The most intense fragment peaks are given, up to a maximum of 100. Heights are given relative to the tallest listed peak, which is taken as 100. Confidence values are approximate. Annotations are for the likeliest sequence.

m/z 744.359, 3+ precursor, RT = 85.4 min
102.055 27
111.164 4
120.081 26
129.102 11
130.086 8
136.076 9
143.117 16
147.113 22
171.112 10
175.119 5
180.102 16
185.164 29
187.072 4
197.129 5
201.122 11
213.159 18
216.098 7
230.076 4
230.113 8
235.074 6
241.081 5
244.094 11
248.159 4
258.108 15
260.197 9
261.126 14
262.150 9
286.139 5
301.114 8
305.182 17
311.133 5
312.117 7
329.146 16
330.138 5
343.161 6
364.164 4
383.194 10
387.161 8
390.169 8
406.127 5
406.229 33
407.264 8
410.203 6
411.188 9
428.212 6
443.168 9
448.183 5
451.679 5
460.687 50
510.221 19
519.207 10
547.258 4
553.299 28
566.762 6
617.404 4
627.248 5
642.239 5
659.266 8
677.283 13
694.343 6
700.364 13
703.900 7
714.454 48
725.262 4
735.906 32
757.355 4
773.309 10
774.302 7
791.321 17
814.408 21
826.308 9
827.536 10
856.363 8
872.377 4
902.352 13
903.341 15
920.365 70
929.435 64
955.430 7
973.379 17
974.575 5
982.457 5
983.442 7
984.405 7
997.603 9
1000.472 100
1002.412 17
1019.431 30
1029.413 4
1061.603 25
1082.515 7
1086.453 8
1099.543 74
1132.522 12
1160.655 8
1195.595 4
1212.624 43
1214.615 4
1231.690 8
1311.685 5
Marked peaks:
y1+ +K	147.113
y2+ +T	248.159
y3+ +G	305.182
y4+ +T	406.229
y5+ +F	553.299
y6+ +F	700.364
y7+ +N	814.408
y8+ +D	929.435
y9+ +A	1000.472
y10+ +V	1099.543
y11+ +I	1212.624
y12+ +V	1311.685
b2+ +LM[Oxidation]	261.126
b3+ +E	390.169
b4+ +E	519.207
b6+ +GT	677.283
b7+ +N	791.321
b8+ +E	920.365
b9+ +V	1019.431
b10+ +I	1132.522
y1-H2O+	129.102
y1-NH3+	130.086
y9-H2O+	982.457
y9-NH3+	983.442
y10-NH3+	1082.515
y11-NH3+	1195.595
b2-CH4SO+	197.129
b6-H2O+	659.266
b7-H2O+	773.309
b7-NH3+	774.302
b8-CH4SO+	856.363
b8-H2O+	902.352
b8-NH3+	903.341
b9-CH4SO+	955.430
b9-NH3+	1002.412
internal VA-CO	143.117
internal VA	171.112
internal VI-CO	185.164
internal EG	187.072
internal VI	213.159
internal TN	216.098
internal DN	230.076
internal NE	244.094
internal VAD	286.139
internal ADN	301.114
internal NEV	343.161
internal M[Oxidation]EE	406.127
internal ADNF	448.183
imm. E	102.055
imm. F	120.081
ID: LM[Oxidation]EEGTNEVIVADNFFTGTK
Assignment confidence: 0.99
Competing matches: none
Elemental formula: C97H151N23O35S; Calculated monoisotopic mass: 2230.0464 Da; Share of listed intensity explained: 64%; Cleavages seen: 17 of 19; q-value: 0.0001; Protein's organism: Marchantia polymorpha; Precursor neutral mass: 2230.055 Da

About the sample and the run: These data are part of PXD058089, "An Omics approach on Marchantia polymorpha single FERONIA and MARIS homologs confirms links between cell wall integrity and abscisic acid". The sample analysed here came from Marchantia polymorpha. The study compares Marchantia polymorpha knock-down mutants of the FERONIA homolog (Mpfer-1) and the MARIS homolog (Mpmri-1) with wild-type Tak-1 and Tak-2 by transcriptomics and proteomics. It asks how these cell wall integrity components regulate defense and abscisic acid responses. Sample details: run type: fraction series; material: thallus with rhizoids; pooled conditions: Tak-1, Tak-2, Mpfer-1, Mpmri-1; extract: strong cation exchange fractionation; fraction: SCX fraction 5. Digest: trypsin. Peptides were fragmented with HCD and the spectra were recorded on Q Exactive Plus.